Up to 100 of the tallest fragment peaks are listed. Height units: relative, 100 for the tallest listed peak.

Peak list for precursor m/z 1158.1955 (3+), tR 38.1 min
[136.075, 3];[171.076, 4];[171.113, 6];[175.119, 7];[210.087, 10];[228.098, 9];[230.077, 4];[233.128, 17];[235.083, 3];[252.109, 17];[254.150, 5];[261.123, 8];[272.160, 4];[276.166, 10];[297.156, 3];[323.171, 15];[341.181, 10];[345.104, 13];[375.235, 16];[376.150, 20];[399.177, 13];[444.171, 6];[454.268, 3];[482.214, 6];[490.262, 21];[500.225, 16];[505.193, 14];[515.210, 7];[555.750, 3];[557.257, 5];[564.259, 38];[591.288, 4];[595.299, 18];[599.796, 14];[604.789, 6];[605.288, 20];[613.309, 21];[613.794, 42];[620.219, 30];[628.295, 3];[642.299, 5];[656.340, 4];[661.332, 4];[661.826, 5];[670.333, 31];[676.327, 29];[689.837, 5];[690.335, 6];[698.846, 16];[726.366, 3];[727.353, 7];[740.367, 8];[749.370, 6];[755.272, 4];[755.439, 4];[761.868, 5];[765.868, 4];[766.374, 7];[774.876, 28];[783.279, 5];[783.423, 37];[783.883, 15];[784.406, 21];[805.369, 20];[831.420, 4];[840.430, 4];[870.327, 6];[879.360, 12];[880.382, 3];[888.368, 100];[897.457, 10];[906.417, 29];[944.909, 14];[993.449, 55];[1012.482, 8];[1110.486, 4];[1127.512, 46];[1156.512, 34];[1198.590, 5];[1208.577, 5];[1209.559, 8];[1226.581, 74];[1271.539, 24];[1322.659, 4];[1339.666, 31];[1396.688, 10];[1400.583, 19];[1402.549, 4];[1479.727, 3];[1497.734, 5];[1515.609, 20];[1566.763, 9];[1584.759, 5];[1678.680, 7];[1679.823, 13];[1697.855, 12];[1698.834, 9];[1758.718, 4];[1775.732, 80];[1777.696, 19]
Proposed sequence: NHFTIGINDDVLGTSLPYDEDYSTEADDVTR, 0.50; alternatively NHFTIGINDDVLGTSIPYDEDYSTEADDVTR, 0.50
Interpreted peaks for the first candidate: 888.368: y_15(2+); 1775.732: y_15; 1226.581: b_11; 993.449: y_9; 1127.512: b_10; 613.794: b_11(2+); 564.259: b_10(2+); 1156.512: y_10; 670.333: b_6; 1339.666: b_12; 620.219: PYDED internal; 676.327: y_6; 906.417: y_8; 1271.539: y_11; 490.262: y_4; 613.309: b_5; 376.150: PYD internal; 805.369: y_7; 1515.609: y_13; 605.288: y_5; 1400.583: y_12; 595.299: b_5-H2O; 252.109: b_2; 233.128: PY-CO internal; 698.846: b_13(2+); 375.235: y_3; 500.225: b_4; 783.883: b_15-H2O(2+); 505.193: PYDE internal; 944.909: y_16(2+); 399.177: b_3; 345.104: NDD internal; 879.360: y_15-H2O(2+); 1697.855: b_16; 276.166: y_2; 1396.688: b_13; 897.457: b_8; 1566.763: b_15-H2O; 261.123: PY internal; 1012.482: b_9; 1209.559: b_11-NH3; 740.367: b_14-H2O(2+); 1678.680: y_14; 175.119: y_1; 604.789: b_11-H2O(2+); 171.113: IG internal; 444.171: NDDV internal; 749.370: b_14(2+); 690.335: b_13-NH3(2+); 482.214: b_4-H2O; 1198.590: a_11; 1208.577: b_11-H2O; 1497.734: b_14; 661.826: b_12-NH3(2+); 783.279: PYDEDY internal; 254.150: TIG-H2O internal; 1584.759: b_15; 689.837: b_13-H2O(2+); 661.332: b_12-H2O(2+); 840.430: b_16-H2O(2+); 1110.486: b_10-NH3; 230.077: ND internal; 272.160: TIG internal; 136.075: imm(Y); 1479.727: b_14-H2O; 235.083: b_2-NH3; 555.750: b_10-NH3(2+)

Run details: The sample comes from Akkermansia muciniphila ATCC BAA-835. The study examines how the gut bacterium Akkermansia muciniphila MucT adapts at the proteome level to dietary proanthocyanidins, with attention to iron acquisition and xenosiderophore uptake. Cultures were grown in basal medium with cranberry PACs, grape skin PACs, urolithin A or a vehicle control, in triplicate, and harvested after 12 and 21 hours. Conditions of this sample: strain: MucT (ATCC BAA-835); material: cells; medium: basal medium; treatment: vehicle control; time: 21 h. Digested with trypsin. Acquisition: HCD on Orbitrap Exploris 480.